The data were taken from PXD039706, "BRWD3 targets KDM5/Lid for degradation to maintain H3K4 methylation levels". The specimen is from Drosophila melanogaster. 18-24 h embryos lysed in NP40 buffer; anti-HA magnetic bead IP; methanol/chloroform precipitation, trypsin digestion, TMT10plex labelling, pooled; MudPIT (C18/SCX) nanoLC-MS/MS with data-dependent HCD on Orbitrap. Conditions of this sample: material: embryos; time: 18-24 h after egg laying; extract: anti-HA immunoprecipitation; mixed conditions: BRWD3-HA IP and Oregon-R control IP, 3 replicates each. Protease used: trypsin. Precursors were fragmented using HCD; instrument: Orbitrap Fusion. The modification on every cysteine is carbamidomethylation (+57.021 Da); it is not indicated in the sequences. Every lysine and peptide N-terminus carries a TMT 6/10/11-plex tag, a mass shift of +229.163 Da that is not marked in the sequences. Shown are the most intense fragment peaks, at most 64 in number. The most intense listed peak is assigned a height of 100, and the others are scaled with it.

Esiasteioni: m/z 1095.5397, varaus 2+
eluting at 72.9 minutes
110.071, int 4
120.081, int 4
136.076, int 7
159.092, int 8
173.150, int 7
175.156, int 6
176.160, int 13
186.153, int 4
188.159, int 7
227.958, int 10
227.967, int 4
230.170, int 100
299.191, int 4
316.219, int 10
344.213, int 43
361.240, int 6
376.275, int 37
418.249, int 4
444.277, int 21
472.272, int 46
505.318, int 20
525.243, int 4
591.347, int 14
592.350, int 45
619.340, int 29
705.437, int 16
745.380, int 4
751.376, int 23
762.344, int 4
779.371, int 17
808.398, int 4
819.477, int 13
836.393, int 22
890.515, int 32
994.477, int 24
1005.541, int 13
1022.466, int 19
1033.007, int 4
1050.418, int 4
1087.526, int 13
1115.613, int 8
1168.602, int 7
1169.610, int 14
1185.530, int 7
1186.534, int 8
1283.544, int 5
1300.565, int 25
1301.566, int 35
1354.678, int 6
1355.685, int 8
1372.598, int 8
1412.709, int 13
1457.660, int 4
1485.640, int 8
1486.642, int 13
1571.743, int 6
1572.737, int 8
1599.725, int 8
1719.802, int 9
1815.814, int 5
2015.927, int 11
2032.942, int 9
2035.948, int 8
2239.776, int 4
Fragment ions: 120.081 [immonium F], 136.076 [immonium Y], 159.092 [immonium W], 230.170 [intact tag], 316.219 [a1], 344.213 [b1], 376.275 [y1], 444.277 [a2], 472.272 [b2], 505.318 [y2], 591.347 [a3], 592.350 [y3], 619.340 [b3], 705.437 [y4], 751.376 [a4], 762.344 [b4-17], 779.371 [b4], 808.398 [a5], 819.477 [y5], 836.393 [b5], 890.515 [y6], 994.477 [a6], 1005.541 [y7], 1022.466 [b6], 1168.602 [y8], 1185.530 [b7], 1186.534 [b7 13C], 1283.544 [b8-17], 1300.565 [b8], 1301.566 [b8 13C], 1354.678 [y9], 1355.685 [y9 13C], 1485.640 [b10], 1486.642 [b10 13C], 1571.743 [y11], 1572.737 [y11 13C]
Possible sequences:
* NQFCGWYDANLSEK | 0.99
Modified residues: only the fixed ones | Calculated monoisotopic mass: 2189.0617 Da | Mass error: +1.4 ppm | Bond coverage: 13 of 13 | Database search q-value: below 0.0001 | Neutral mass: 2189.065 Da